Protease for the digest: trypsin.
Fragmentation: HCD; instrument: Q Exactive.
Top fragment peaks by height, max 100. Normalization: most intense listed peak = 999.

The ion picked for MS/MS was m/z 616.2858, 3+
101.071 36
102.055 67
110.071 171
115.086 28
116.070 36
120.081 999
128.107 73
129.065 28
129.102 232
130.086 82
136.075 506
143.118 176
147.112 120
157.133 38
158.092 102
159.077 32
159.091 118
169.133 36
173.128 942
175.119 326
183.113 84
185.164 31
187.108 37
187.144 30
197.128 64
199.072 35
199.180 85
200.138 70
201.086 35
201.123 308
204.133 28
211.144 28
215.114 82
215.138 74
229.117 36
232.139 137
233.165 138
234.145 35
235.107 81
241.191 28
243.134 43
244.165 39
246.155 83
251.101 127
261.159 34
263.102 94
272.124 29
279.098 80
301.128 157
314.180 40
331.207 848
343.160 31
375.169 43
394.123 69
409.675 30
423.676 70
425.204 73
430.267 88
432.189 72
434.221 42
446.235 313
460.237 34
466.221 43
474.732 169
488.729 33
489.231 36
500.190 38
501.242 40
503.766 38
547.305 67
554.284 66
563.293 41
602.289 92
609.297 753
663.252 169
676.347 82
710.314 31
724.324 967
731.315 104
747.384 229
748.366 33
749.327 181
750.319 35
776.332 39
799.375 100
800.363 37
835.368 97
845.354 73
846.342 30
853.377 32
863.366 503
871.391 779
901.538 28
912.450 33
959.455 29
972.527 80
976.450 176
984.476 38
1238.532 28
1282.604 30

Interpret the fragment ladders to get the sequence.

In neutral form, the 3+ precursor at m/z 616.2858 has a mass of 1845.836 Da.

Stepping through the y ions from the C-terminus, beginning from water plus a proton (19.018):
y1 175.119: +156.101 = R
y2 232.139: +57.020 = G
y3 331.207: +99.068 = V
y4 446.235: +115.028 = D
y5 609.297: +163.062 = Y
y6 724.324: +115.027 = D
y7 871.391: +147.067 = F
y8 984.476: +113.085 = L/I
Subtract the last y ion from the whole peptide (MH+): 862.37 = a stretch that the mass alone does not identify

Starting from a proton (1.007), the b series reads from the N-terminus:
b2 201.123: +200.116 = a gap, perhaps L/I + S, or T + V
b4 501.242: +300.119 = a gap, perhaps H + Y, or N + W
b5 602.289: +101.047 = T
b6 749.327: +147.038 = M(+15.99)
b7 863.366: +114.039 = N
b8 976.450: +113.084 = L/I
b10 1238.532: +262.082 = a gap, perhaps D + F, or D + M(+15.99), or M + M

So far the sequence reads [200.116 Da][300.119 Da]TM(ox)NLFDYDVGR, with masses in place of the unread parts. I and L are not distinguished.

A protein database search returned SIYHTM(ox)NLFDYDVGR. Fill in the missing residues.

200.116 = SI (calculated 200.116)
300.119 = YH (calculated 300.122)
The peptide's calculated mass is 1845.836 Da.

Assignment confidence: almost certain, 99%
Annotation:
* 175.12 = y1+
* 232.14 = y2+
* 331.21 = y3+
* 446.24 = y4+
* 609.30 = y5+
* 724.32 = y6+
* 871.39 = y7+
* 984.48 = y8+
* 201.12 = b2+
* 501.24 = b4+
* 602.29 = b5+
* 749.33 = b6+
* 375.17 = b6++
* 863.37 = b7+
* 432.19 = b7++
* 976.45 = b8+
* 488.73 = b8++
* 1238.53 = b10+
* 158.09 = y1-NH3+
* 215.11 = y2-NH3+
* 314.18 = y3-NH3+
* 853.38 = y7-H2O+
* 1282.60 = y11-CH4SO+
* 183.11 = b2-H2O+
* 731.32 = b6-H2O+
* 799.38 = b7-CH4SO+
* 845.35 = b7-H2O+
* 846.34 = b7-NH3+
* 423.68 = b7-NH3++
* 912.45 = b8-CH4SO+
* 750.32 = b12-NH3++
* 173.13 = a2+
* 835.37 = a7+
* 233.17 = int LF-CO
* 235.11 = int FD-CO
* 251.10 = int DY-CO
* 261.16 = int LF
* 263.10 = int FD
* 272.12 = int DVG
* 279.10 = int DY
* 301.13 = int YH
* 394.12 = int DYD
* 500.19 = int HTM(ox)N
* 110.07 = imm. H
* 120.08 = imm. F
* 136.08 = imm. Y
* 489.23 = b8++ isotope